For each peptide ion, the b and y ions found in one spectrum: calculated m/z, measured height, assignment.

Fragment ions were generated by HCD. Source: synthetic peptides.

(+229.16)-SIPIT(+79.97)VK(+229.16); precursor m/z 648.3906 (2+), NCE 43
317.202[1000] b1
376.276[390] y1
430.286[510] b2
475.344[180] y2
527.339[30] b3
640.423[40] b4

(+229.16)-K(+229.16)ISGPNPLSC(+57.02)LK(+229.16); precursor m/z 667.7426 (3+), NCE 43
294.218[120] b1²⁺
350.760[90] b2²⁺
376.276[440] y1
394.276[210] b3²⁺
422.786[370] b4²⁺
471.313[80] b5²⁺
473.783[20] y6²⁺
489.360[200] y2
528.334[1000] b6²⁺
576.861[140] b7²⁺
587.428[190] b1
633.403[60] b8²⁺
649.390[180] y3
676.919[20] b9²⁺
700.512[70] b2
736.422[440] y4
787.544[70] b3
844.566[80] b4
849.507[100] y5
946.559[110] y6
1055.661[140] b6
1301.708[10] y10

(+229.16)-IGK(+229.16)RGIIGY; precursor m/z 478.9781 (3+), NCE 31
182.081[875] y1
239.103[1000] y2
343.254[167] b1
352.187[125] y3
379.270[167] b3²⁺
485.832[83] b5²⁺
542.374[250] b6²⁺
546.840[458] y8²⁺
598.916[250] b7²⁺
627.427[292] b8²⁺

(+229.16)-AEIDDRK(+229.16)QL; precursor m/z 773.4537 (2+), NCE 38
301.207[370] b1
387.263[480] y4²⁺
430.250[580] b2
444.777[480] y5²⁺
543.334[140] b3
558.832[180] y7²⁺
617.418[280] y3
623.354[70] y8²⁺
643.877[140] b7²⁺
658.361[1000] b4
707.906[250] b8²⁺
888.546[870] y5
929.489[110] b6
1003.573[110] y6
1116.657[180] y7
1245.700[180] y8

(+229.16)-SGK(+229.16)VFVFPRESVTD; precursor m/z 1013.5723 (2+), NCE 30
235.092[50] y2
317.202[210] b1
374.224[50] b2
612.381[260] b7²⁺
731.482[400] b3
738.958[290] b9²⁺
803.389[300] y7
803.479[150] b10²⁺
826.964[50] y12²⁺
830.550[410] b4
846.995[250] b11²⁺
855.475[240] y13²⁺
896.530[440] b12²⁺
947.054[1000] b13²⁺
950.458[470] y8
977.618[300] b5
1049.526[160] y9
1076.687[500] b6
1196.595[260] y10
1223.755[370] b7
1295.663[210] y11
1709.942[50] y13

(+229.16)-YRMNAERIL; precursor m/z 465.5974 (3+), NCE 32
132.102[571] y1
245.186[143] y2
275.171[714] b2²⁺
393.234[571] b1
397.713[286] b4²⁺
401.287[571] y3
433.231[428] b5²⁺
497.753[1000] b6²⁺
530.330[571] y4
601.367[857] y5
715.410[571] y6
846.450[143] y7

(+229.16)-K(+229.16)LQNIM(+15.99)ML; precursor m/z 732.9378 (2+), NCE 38
263.142[60] y2
410.178[40] y3
471.810[1000] b4²⁺
528.352[780] b5²⁺
587.428[110] b1
601.870[370] b6²⁺
667.390[50] b7²⁺
700.512[30] b2
828.571[70] b3
942.614[200] b4
1055.698[60] b5

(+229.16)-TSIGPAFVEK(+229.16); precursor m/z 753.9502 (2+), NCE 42
331.218[530] b1
376.276[1000] y1
418.250[950] b2
505.318[370] y2
531.334[400] b3
588.355[430] b4
604.387[260] y3
685.408[80] b5
751.455[240] y4
756.445[250] b6
822.492[110] y5
903.514[190] b7
919.545[160] y6
976.567[270] y7
1002.582[90] b8

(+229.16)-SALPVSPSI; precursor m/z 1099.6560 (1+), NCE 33
219.134[20] y2
316.187[150] y3
317.202[70] b1
388.239[450] b2
403.219[110] y4
501.323[1000] b3
598.376[100] b4
599.340[130] y6
697.445[280] b5
712.424[30] y7
784.477[290] b6
968.561[20] b8

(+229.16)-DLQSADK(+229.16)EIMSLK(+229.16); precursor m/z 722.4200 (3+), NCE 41
345.197[910] b1
376.276[1000] y1
458.281[250] b2
489.360[200] y2
576.392[300] y3
608.851[120] b7²⁺
653.912[230] y7²⁺
673.372[500] b4
707.432[270] y4
729.914[170] b9²⁺
744.409[120] b5
746.944[50] y9²⁺
795.434[90] b10²⁺
820.516[120] y5
838.950[90] b11²⁺
854.489[100] y11²⁺
859.436[430] b6
895.492[80] b12²⁺
949.559[180] y6

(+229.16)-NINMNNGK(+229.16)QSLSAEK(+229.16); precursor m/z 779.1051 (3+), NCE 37
344.213[900] b1
376.276[700] y1
457.297[500] b2
505.318[300] y2
571.340[500] b3
576.355[400] y3
663.387[1000] y4
672.877[400] b8²⁺
674.914[200] y8²⁺
702.381[200] b4
703.424[300] y9²⁺
736.906[400] b9²⁺
760.446[300] y10²⁺
776.472[300] y5
780.422[600] b10²⁺
816.424[300] b5
817.467[300] y11²⁺
836.964[300] b11²⁺
863.504[800] y6
880.480[300] b12²⁺
882.988[300] y12²⁺
915.998[100] b13²⁺
930.466[300] b6
940.009[500] y13²⁺
980.520[400] b14²⁺
991.562[400] y7
996.551[400] y14²⁺

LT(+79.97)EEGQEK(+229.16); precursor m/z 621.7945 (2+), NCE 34
376.276[830] y1
505.318[920] y2
633.377[330] y3
690.398[1000] y4
819.441[280] y5
948.484[140] y6